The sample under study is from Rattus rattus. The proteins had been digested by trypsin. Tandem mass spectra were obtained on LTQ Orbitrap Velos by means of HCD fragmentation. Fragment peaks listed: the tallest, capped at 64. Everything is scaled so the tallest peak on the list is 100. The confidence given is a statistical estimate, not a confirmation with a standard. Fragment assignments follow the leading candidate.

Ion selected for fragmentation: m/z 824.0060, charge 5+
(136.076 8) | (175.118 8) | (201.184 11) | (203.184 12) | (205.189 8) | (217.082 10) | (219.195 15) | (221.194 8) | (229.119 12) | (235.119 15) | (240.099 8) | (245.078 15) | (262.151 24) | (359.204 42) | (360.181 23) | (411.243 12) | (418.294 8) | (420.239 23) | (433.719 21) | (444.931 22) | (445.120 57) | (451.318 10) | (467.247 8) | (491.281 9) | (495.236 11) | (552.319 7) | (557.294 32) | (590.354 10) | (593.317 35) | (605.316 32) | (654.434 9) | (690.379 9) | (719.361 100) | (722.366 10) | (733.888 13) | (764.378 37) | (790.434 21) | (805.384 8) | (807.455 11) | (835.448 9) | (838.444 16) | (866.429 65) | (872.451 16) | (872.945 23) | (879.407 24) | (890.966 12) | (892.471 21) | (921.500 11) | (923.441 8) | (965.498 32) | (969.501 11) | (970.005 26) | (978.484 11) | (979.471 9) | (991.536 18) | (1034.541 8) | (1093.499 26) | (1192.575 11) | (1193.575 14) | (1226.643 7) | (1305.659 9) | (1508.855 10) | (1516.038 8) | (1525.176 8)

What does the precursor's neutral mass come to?
Evaluating 5 × (m/z − 1.00728) gives 4114.994 Da.

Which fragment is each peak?
175.118 [y1], 217.082 [internal DE-CO], 229.119 [internal LD], 235.119 [internal PH], 245.078 [internal DE], 262.151 [y2], 359.204 [y3], 420.239 [b1], 491.281 [b2], 495.236 [internal PHLM(ox)], 552.319 [internal PPPFL], 593.317 [y5], 605.316 [b3], 719.361 [b4], 764.378 [y7], 838.444 [a5], 866.429 [b5], 872.451 [y16++], 872.945 [y16++ M+1], 879.407 [y8], 965.498 [b6], 978.484 [y9], 979.471 [y9 M+1], 1093.499 [y10], 1192.575 [y11], 1193.575 [y11 M+1], 1305.659 [y12]

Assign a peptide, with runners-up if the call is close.
(itraq8)-DANNFVLDEQTQQAPHLM(ox)PPPFLVDVDGNPHPSR (99%)

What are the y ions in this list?
y1, y2, y3, y5, y7, y8, y9, y10, y11, y12 and y16.

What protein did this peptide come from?
Pleckstrin homology domain interacting protein (Phip, F1M3B3, Rattus norvegicus), residues 568 to 601 (shared; other genes: 1).